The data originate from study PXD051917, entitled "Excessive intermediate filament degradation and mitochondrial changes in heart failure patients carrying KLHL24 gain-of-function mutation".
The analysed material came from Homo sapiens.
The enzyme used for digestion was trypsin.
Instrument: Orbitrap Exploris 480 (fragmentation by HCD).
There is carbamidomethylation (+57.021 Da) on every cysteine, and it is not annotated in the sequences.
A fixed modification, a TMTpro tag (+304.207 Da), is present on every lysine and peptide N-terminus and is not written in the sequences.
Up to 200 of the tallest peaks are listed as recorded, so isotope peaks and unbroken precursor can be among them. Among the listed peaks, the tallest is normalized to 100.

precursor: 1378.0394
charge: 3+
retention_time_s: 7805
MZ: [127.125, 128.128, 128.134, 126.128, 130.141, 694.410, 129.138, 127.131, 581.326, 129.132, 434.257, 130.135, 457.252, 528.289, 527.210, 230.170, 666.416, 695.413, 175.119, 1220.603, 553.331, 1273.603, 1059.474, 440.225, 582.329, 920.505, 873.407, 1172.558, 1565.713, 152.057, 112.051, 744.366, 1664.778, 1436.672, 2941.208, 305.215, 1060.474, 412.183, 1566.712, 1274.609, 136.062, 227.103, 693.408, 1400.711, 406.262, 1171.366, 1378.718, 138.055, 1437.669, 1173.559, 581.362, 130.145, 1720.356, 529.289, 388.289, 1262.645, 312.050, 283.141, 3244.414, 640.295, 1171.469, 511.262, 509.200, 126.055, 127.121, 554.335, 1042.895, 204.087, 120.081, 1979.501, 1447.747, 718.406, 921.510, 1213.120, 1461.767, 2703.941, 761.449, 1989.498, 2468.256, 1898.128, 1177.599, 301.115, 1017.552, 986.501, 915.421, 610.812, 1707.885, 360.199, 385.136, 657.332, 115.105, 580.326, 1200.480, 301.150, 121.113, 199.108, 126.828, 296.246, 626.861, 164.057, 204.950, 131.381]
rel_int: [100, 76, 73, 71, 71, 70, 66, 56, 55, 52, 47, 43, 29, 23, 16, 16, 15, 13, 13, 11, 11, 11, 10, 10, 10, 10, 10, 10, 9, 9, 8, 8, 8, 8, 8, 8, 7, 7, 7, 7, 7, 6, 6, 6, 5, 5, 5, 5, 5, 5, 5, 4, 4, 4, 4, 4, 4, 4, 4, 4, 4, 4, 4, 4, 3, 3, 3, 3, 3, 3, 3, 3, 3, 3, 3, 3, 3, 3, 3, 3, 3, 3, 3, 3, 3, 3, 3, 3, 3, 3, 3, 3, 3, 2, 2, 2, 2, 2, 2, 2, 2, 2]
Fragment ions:
ion	m/z
imm F	120.081
reporter	126.128
reporter	127.121
reporter	127.125
reporter	127.131
reporter	128.128
reporter	128.134
reporter	129.132
reporter	129.138
reporter	130.135
reporter	130.141
reporter	130.145
y1	175.119
internal-PE-CO	199.108
internal-PE	227.103
internal-PGQ	283.141
internal-GQD	301.115
intact tag	305.215
y3	360.199
a1	406.262
internal-PEGQ	412.183
b1	434.257
y4-NH3	440.225
y4	457.252
y5-NH3	511.262
internal-PEGQD	527.210
y5	528.289
y5 13C	529.289
a2	553.331
a2 13C	554.335
b2	581.326
b2 13C	582.329
internal-PEGQDI	640.295
y6	657.332
a3	666.416
b3	694.410
b3 13C	695.413
y7	744.366
internal-AEQK	761.449
y8	873.407
b5	920.505
b5 13C	921.510
y10	1059.474
y10 13C	1060.474
y11	1172.558
y11 13C	1173.559
y18(2+)	1177.599
y19(2+)	1213.120
b8	1220.603
y20(2+)	1262.645
y12	1273.603
y12 13C	1274.609
y13	1436.672
y13 13C	1437.669
y24-H2O(2+)	1447.747
b11	1461.767
y14	1565.713
y14 13C	1566.712
y15	1664.778
b13	1707.885
b31(2+)	1979.501
Possible peptides:
- EFLPEGQDIGAFVAEQKVEYTLGEESEAPGQR [0.99]
Modifications: only the fixed ones; Chemical formula: C171[13C]14H285N41[15N]4O61; Mass error: +0.7 ppm; Matched intensity: 87%; Taxon: Homo sapiens; Measured neutral mass: 4131.096 Da